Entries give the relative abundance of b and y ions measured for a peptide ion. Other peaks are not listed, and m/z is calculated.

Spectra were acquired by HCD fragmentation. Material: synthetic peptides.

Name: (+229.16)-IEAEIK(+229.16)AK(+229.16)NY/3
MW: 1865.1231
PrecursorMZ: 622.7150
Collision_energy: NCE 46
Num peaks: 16
182.081 20 y1
343.254 360 b1
472.297 599 b2
541.342 20 y5 2+
543.334 410 b3
571.863 110 b6 2+
597.884 60 y6 2+
607.381 30 b7 2+
653.382 210 y3
662.405 30 y7 2+
672.377 999 b4
697.924 30 y8 2+
724.419 320 y4
762.445 40 y9 2+
785.461 260 b5
1081.677 50 y5

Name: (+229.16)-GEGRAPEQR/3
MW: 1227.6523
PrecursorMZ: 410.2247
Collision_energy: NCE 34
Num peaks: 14
175.119 500 y1
265.140 330 y4 2+
303.178 759 y2
315.182 509 b4 2+
350.701 290 b5 2+
407.220 769 y7 2+
416.234 420 b2
432.220 80 y3
463.748 999 b7 2+
471.741 90 y8 2+
473.256 150 b3
527.778 370 b8 2+
529.273 629 y4
600.310 270 y5

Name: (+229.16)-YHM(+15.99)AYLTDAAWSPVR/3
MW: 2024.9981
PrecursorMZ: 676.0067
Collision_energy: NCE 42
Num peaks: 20
175.119 180 y1
265.650 460 b2 2+
274.187 10 y2
339.168 999 b3 2+
371.240 110 y3
374.686 519 b4 2+
393.234 190 b1
456.218 70 b5 2+
458.272 140 y4
530.292 579 b2
620.797 20 b8 2+
644.352 110 y5
677.328 50 b3
715.389 90 y6
748.365 60 b4
786.426 180 y7
901.453 70 y8
911.428 20 b5
1002.500 100 y9
1115.584 40 y10

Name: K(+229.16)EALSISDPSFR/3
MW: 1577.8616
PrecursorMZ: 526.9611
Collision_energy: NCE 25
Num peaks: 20
175.119 90 y1
253.640 80 y4 2+
279.676 20 b3 2+
336.218 90 b4 2+
379.734 180 b5 2+
411.211 60 y7 2+
436.276 70 b6 2+
479.792 60 b7 2+
487.308 160 b2
506.272 999 y4
537.306 160 b8 2+
558.345 589 b3
621.299 230 y5
671.429 330 b4
708.331 949 y6
758.461 310 b5
821.415 230 y7
871.545 30 b6
908.447 400 y8
1073.604 20 b8

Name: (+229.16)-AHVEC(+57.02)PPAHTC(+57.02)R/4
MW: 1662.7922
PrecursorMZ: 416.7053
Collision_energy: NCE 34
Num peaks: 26
175.119 130 y1
219.637 250 b2 2+
269.171 70 b3 2+
287.132 190 y4 2+
301.207 360 b1
322.650 20 y5 2+
333.692 190 b4 2+
335.150 90 y2
371.177 210 y6 2+
413.708 619 b5 2+
419.703 639 y7 2+
436.197 470 y3
438.266 999 b2
455.205 20 y11 3+
462.234 170 b6 2+
499.718 50 y8 2+
537.335 100 b3
564.240 20 y9 2+
573.256 280 y4
613.774 10 y10 2+
644.293 170 y5
666.377 110 b4
682.303 20 y11 2+
741.346 360 y6
826.408 70 b5
838.399 200 y7

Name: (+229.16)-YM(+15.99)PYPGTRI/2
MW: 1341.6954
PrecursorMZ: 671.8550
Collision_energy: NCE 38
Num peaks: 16
132.102 20 y1
288.203 90 y2
389.251 40 y3
393.234 999 b1
402.224 20 y7 2+
446.272 30 y4
540.269 380 b2
543.325 290 y5
606.308 90 b8 2+
637.322 30 b3
706.388 40 y6
800.385 190 b4
803.441 509 y7
950.476 30 y8
954.459 20 b6
1055.507 20 b7

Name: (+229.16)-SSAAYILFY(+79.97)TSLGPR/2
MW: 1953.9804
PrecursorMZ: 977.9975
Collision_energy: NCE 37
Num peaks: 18
175.119 440 y1
272.172 400 y2
317.202 410 b1
329.193 340 y3
404.234 340 b2
442.277 180 y4
475.271 689 b3
529.309 150 y5
546.308 779 b4
630.357 120 y6
709.372 999 b5
822.456 739 b6
935.540 440 b7
1020.455 200 y8
1133.539 490 y9
1246.623 220 y10
1409.687 290 y11
1480.724 160 y12

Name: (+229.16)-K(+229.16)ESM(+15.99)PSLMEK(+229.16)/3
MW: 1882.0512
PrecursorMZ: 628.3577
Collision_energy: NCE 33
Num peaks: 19
294.218 121 b1 2+
358.739 353 b2 2+
376.276 575 y1
402.255 525 b3 2+
467.267 373 y6 2+
475.773 888 b4 2+
505.318 636 y2
524.299 61 b5 2+
567.815 616 b6 2+
624.357 434 b7 2+
636.359 999 y3
689.877 182 b8 2+
716.471 50 b2
749.443 363 y4
754.399 91 b9 2+
803.503 101 b3
836.475 172 y5
933.528 616 y6
950.538 101 b4

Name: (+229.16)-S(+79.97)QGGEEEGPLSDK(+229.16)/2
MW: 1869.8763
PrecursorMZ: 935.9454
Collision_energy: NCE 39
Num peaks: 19
376.276 999 y1
397.169 130 b1
491.303 130 y2
525.227 10 b2
578.335 250 y3
582.249 30 b3
639.270 20 b4
691.419 30 y4
768.313 40 b5
788.472 150 y5
845.493 270 y6
897.355 30 b6
974.536 80 y7
1026.398 20 b7
1083.419 10 b8
1103.578 40 y8
1232.621 10 y9
1289.642 20 y10
1346.664 30 y11

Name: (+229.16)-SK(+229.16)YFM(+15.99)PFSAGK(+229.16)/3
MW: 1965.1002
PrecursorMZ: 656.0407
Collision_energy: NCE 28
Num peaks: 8
418.247 166 y6 2+
433.297 166 y2
492.800 333 b4 2+
504.334 166 y3
566.317 999 b5 2+
591.366 333 y4
688.378 333 b7 2+
835.488 500 y6

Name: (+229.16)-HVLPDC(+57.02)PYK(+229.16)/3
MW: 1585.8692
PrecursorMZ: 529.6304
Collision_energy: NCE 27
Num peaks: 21
233.652 20 b2 2+
290.194 80 b3 2+
318.700 749 y3 2+
338.721 20 b4 2+
367.229 90 b1
376.276 280 y1
396.234 150 b5 2+
398.715 310 y4 2+
466.298 290 b2
476.250 210 b6 2+
504.755 689 y6 2+
524.776 20 b7 2+
539.339 270 y2
561.297 30 y7 2+
579.382 999 b3
636.392 879 y3
791.461 160 b5
796.422 60 y4
911.449 40 y5
951.492 100 b6
1008.502 30 y6

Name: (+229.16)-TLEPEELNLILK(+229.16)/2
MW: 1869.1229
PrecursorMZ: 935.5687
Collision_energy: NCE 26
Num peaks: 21
331.218 140 b1
376.276 290 y1
444.302 180 b2
489.360 280 y2
573.345 999 b3
602.444 110 y3
649.400 40 y9 2+
670.397 20 b4
715.528 60 y4
799.440 70 b5
829.571 80 y5
928.482 110 b6
942.655 90 y6
1041.567 70 b7
1071.698 60 y7
1155.609 60 b8
1297.793 649 y9
1381.778 140 b10
1426.835 100 y10
1494.862 130 b11
1539.920 70 y11

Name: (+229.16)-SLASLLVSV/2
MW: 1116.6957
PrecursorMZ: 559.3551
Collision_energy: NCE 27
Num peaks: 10
118.086 40 y1
205.118 519 y2
304.187 80 y3
430.286 20 b2
501.323 80 b3
588.355 110 b4
701.440 769 b5
814.524 999 b6
913.592 380 b7
1000.624 20 b8

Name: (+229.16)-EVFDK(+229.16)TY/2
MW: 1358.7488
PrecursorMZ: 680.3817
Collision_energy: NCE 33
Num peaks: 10
359.213 559 b1
458.281 360 b2
539.321 290 b5 2+
589.845 460 b6 2+
605.350 150 b3
640.387 989 y3
720.377 999 b4
755.414 150 y4
902.482 300 y5
1001.551 240 y6